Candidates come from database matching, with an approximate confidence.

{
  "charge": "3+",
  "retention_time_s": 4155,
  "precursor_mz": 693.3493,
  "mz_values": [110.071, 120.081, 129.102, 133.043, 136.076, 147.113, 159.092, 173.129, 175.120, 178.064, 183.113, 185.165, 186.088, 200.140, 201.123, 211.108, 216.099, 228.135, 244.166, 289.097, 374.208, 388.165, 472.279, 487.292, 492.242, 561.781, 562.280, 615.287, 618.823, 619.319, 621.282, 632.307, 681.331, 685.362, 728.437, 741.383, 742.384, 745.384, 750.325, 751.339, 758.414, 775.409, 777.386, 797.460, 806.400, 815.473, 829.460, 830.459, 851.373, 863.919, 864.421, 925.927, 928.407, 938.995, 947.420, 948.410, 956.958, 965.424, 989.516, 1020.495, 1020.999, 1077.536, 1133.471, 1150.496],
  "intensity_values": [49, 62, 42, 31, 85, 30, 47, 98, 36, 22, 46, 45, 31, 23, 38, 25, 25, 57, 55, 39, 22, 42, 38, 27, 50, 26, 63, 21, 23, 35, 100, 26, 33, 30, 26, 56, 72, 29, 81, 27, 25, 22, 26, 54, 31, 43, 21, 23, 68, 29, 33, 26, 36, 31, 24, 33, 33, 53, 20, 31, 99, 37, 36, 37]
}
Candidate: YPLLLQSIGQNTEESTER
Est. probability: 0.90
Competing matches: none close
Molecular formula: C89H144N24O33; Calculated monoisotopic mass: 2077.0328 Da; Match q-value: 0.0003; Protein match: Rho guanine nucleotide exchange factor 1 (Arhgef1, Q61210); Organism: Mus musculus; Residues the ladder does not order: Y1-L3, L5-Q6, G9-Q10, S15-E17
Peak annotations: 621.282 -> y5; 136.076 -> immonium Y; 750.325 -> y6; 851.373 -> y7; 797.460 -> b7-H2O; 965.424 -> y8; 492.242 -> y4; 815.473 -> b7; 1150.496 -> y10; 1133.471 -> y10-NH3; 175.120 -> y1; 487.292 -> b4; 728.437 -> b6; 947.420 -> y8-H2O; 374.208 -> b3

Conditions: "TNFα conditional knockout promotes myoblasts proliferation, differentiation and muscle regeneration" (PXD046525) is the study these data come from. The sample under study is from Mus musculus. Experimental condition: material: primary myoblasts; genotype: floxed control (Tnf flox); time: 2 days differentiation; extract: cytoplasmic protein fraction. Digestion was done with trypsin. Instrument = Orbitrap Exploris 480; fragmentation = HCD.